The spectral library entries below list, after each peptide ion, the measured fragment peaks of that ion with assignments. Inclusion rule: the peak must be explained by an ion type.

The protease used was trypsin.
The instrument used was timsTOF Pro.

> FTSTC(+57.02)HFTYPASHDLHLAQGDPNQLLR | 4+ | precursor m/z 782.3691
1197.092	6.3 [y21 2+]
1194.015	14.2 [b21 2+]
1145.462	16.7 [b9]
1127.460	4.7 [b9-H2O]
1111.577	16.4 [y10]
1044.466	8.6 [b18 2+ iso1]
1043.966	4.6 [b18 2+]
1040.536	25.1 [y9]
1034.958	4.4 [b18-H2O 2+]
1023.507	4.6 [y9-NH3]
993.800	12.7 [y26 3+]
992.007	45.4 [y18 2+ iso1]
991.503	29.7 [y18 2+]
982.988	4.3 [y18-NH3 2+]
982.398	14.9 [b8]
960.119	27.8 [y25 3+]
952.411	19.2 [b16 2+ iso1]
951.901	10.3 [b16 2+]
943.985	8.3 [y17 2+ iso2]
943.478	6.2 [y17 2+ iso1]
942.981	4.8 [y17 2+]
933.977	5.0 [y17-H2O 2+]
912.485	39.5 [y8]
907.453	5.7 [y16 2+]
883.379	4.2 [b15 2+]
881.357	5.3 [b7]
863.948	5.9 [y15 2+]
855.462	6.5 [y7]
826.835	6.6 [b14 2+]
796.346	14.1 [b21 3+]
795.412	6.0 [y14 2+]
778.366	26.8 [parent-NH3 4+ iso1]
778.115	29.9 [parent-NH3 4+]
777.867	16.7 [parent-H2O 4+]
745.600	8.3 [y26 4+]
740.436	100.0 [y6]
734.280	15.4 [b6]
715.694	4.7 [y19 3+]
696.319	13.7 [b18 3+]
672.630	6.5 [b17 3+]
661.339	23.1 [y18 3+]
657.276	5.5 [b11 2+]
643.383	16.1 [y5]
634.942	7.5 [b16 3+]
612.832	8.0 [y11 2+]
564.226	7.4 [b9-H2O 2+]
529.336	15.4 [y4]
520.774	6.5 [y9 2+]
512.267	7.2 [y9-NH3 2+]
491.698	4.4 [b8 2+]
370.721	18.6 [y6 2+]
249.117	4.5 [b2]
Probability: 99%

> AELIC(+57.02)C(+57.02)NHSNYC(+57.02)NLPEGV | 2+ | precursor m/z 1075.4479
1636.624	2.3 [b13]
1403.583	1.6 [y12]
1362.551	4.4 [b11]
1067.438	24.6 [b9-H2O]
1066.454	4.2 [parent-H2O 2+]
1047.437	1.9 [y9-H2O]
1016.914	3.6 [b17 2+]
975.406	4.4 [y16 2+]
951.417	1.4 [y8]
924.379	3.2 [b15 2+ iso1]
923.869	2.0 [b15 2+]
918.872	2.1 [y15 2+]
875.345	3.7 [b14 2+]
788.352	4.9 [y7]
773.801	2.7 [y13-NH3 2+]
771.349	3.3 [y7-NH3]
628.333	2.7 [y6]
514.280	28.5 [y5]
401.198	100.0 [y4]
383.190	5.9 [y4-H2O]
284.121	7.6 [internal-PEG]
227.100	5.1 [internal-PE]
Probability: 99%